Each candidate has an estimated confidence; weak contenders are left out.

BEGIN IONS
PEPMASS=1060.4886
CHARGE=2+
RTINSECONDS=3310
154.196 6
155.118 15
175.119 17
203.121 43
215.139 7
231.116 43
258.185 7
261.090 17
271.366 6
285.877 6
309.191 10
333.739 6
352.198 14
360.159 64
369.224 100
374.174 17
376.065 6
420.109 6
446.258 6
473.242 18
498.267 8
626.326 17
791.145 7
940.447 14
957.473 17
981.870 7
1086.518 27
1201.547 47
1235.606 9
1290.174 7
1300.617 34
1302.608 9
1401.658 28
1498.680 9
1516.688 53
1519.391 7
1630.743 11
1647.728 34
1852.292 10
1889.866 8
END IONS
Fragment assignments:
369.224	y3
360.159	b3
1516.688	y12
1201.547	y9
231.116	b2
203.121	a2
1647.728	y13
1300.617	y10
1401.658	y11
1086.518	y8
473.242	b4
626.326	y5
374.174	MEL internal
261.090	ME internal
175.119	y1
957.473	y7
940.447	y7-NH3
352.198	y3-NH3
1498.680	y12-H2O
498.267	y4
1889.866	y15
Top candidate: VMELMDTVDEW(+31.99)IQEPPR
Probability: 0.90
Calculated mass: 2118.9602 Da
Mass error: +1.2 ppm
Matched intensity: 81%
Bonds covered: 13 of 16
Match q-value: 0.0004
Protein: Elongation factor Tu (tuf, A0A2A6EK37)
Protein positions: 190-206
Precursor neutral mass: 2118.963 Da

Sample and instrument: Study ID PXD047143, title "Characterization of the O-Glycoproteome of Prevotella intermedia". Material from Prevotella intermedia ATCC 25611 = DSM 20706 was analysed. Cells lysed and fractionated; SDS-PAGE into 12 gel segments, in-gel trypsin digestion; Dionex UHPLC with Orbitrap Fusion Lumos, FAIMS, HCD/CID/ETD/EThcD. Sample details: strain: ATCC 25611. Proteolysis was carried out with trypsin. For these measurements the instrument was Orbitrap Fusion Lumos.